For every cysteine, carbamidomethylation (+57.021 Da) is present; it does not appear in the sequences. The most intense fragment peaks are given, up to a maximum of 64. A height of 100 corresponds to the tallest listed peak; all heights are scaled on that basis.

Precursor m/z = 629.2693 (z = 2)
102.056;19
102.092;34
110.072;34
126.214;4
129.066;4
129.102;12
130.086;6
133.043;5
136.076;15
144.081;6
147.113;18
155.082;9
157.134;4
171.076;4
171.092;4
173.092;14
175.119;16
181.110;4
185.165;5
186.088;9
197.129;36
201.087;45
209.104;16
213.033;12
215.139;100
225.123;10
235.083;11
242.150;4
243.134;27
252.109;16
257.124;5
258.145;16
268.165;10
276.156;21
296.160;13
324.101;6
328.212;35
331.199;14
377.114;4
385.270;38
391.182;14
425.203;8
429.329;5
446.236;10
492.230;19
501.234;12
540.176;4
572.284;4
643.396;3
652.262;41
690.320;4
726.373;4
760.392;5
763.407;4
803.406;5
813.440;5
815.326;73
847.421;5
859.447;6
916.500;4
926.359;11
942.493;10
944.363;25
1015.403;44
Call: ELAEYCTDEK (almost certain)
Modifications: only the fixed ones | Monoisotopic mass: 1256.5231 Da | Precursor mass error: +0.8 ppm | Matched intensity: 57% | Bonds covered: 8 of 9 | Order taken from the database: E1-L2
Ion assignments:
- y1, 147.113
- y2, 276.156
- y3, 391.182
- y4, 492.230
- y5, 652.262
- y6, 815.326
- y7, 944.363
- y8, 1015.403
- b2, 243.134
- y1-H2O, 129.102
- y1-NH3, 130.086
- y2-H2O, 258.145
- y7-H2O, 926.359
- b2-H2O, 225.123
- b3-H2O, 296.160
- b4-H2O, 425.203
- a1, 102.056
- a2, 215.139
- AE-CO internal, 173.092
- AE internal, 201.087
- YC internal, 324.101
- CTD internal, 377.114
- YCTD internal, 540.176
- Imm-C(cam), 133.043
- Imm-Y, 136.076

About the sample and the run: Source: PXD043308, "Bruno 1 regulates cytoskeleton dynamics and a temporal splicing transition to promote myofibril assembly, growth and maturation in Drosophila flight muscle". The sample originates from Drosophila melanogaster. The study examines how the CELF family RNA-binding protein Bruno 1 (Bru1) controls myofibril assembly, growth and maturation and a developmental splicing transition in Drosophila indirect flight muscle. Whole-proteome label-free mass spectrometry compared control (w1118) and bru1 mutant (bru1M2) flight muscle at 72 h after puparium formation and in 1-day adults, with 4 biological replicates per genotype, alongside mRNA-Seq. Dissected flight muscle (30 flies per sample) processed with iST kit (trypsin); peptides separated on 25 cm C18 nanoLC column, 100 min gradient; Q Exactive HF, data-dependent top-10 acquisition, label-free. The sample: material: flight muscle. enzyme=trypsin. Instrument: Q Exactive HF; fragmentation: HCD.